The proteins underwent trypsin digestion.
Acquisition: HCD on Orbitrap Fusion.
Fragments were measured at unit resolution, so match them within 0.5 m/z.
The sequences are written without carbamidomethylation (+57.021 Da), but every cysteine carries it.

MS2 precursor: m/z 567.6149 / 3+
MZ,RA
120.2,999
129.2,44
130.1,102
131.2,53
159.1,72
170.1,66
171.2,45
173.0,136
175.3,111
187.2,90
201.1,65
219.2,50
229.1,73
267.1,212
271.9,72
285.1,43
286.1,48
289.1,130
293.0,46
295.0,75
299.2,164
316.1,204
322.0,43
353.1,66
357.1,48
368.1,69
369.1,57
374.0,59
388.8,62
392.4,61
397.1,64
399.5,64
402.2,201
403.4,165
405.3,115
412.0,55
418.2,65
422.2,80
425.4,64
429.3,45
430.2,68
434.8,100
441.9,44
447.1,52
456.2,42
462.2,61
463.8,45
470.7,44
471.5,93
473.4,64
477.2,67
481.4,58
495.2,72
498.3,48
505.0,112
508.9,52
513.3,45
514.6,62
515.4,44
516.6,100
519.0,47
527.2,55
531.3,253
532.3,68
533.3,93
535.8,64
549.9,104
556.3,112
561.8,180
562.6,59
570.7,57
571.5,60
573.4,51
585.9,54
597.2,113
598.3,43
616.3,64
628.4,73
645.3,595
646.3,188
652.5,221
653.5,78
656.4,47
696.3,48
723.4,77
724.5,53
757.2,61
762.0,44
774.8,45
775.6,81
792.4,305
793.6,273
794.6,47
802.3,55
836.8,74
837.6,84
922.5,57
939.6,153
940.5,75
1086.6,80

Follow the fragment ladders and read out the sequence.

The 3+ precursor at m/z 567.6149 corresponds to a neutral mass of 1699.823 Da.

The y-ion series, read from the C-terminus, with a start of 19.018 (water plus a proton):
y1 175.3: +156.3 = R
y2 289.1: +113.8 = N
y3 402.2: +113.1 = L/I
y4 531.3: +129.1 = E
y5 645.3: +114.0 = N
y6 792.4: +147.1 = F
y7 939.6: +147.2 = F
y8 1086.6: +147.0 = F
Between the last y ion and the whole peptide (MH+): 614.2 = an unresolved gap

b series (read from the N-terminus; start 1.007, a proton):
b2 201.1: +200.1 = a gap, perhaps A + E, or L/I + S, or T + V
b3 316.1: +115.0 = D
b4 429.3: +113.2 = L/I

From b 429.3, y 1086.6 and the neutral mass: 185.9 = a gap, perhaps W, or A + D, or E + G, or S + V

What the steps support is <200.1>DL<185.9>FFFNELNR; they leave the rest open. L stands for leucine or isoleucine, which have the same mass.

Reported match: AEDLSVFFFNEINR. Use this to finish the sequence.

Gap 200.1 -> AE (200.080)
Gap 185.9 -> SV (186.100)
Calculated mass 1699.821 Da; observed 1699.823 Da.

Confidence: very high
Annotated peaks:
* 120.2 = immonium F
* 645.3 = y5
* 792.4 = y6
* 531.3 = y4
* 316.1 = b3
* 402.2 = y3
* 646.3 = y5 isotope
* 561.8 = precursor-H2O³⁺
* 939.6 = y7
* 173.0 = a2
* 289.1 = y2
* 597.2 = b6-H2O
* 175.3 = y1
* 1086.6 = y8
* 940.5 = y7 isotope
* 532.3 = y4 isotope
* 201.1 = b2
* 513.3 = y4-H2O
* 429.3 = b4
* 598.3 = b6-H2O isotope